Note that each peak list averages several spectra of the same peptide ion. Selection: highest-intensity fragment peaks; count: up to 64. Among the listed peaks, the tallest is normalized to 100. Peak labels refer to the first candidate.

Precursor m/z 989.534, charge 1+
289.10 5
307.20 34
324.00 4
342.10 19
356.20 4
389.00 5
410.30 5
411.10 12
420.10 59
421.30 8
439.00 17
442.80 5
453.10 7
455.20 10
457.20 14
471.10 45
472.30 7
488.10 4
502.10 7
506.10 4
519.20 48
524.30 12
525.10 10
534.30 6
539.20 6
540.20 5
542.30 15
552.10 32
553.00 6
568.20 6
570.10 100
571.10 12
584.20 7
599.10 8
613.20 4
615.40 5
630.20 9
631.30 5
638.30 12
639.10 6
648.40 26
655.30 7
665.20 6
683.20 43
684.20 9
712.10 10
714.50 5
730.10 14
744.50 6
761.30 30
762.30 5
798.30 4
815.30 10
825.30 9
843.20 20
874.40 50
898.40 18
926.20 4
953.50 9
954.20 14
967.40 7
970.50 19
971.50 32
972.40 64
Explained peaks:
ion	m/z
y2	307.20
b3	342.10
y3	420.10
y3 isotope	421.30
b4-H2O	453.10
b4	471.10
b4 isotope	472.30
y4	519.20
a5	542.30
b5-H2O	552.10
b5-H2O isotope	553.00
b5	570.10
b5 isotope	571.10
y5-H2O	630.20
y5-H2O isotope	631.30
b6	683.20
b6 isotope	684.20
y6	761.30
y6 isotope	762.30
a7	815.30
b7-H2O	825.30
b7	843.20
y7	874.40
precursor-H2O	971.50
precursor-NH3	972.40
Rank 1: DILEVIC[Carbamidomethyl]K 99%
PTMs: carbamidomethylation on C7; Matched intensity: 67%; Backbone bonds with an ion: 7 of 7; Protein match: Cell division topological specificity factor (minE, P0A734); Position in protein: 45-52; Organism: Escherichia coli

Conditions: The material is from Escherichia coli. Ions fragmented via CID. The fragment scans are low resolution (about ±0.5 m/z).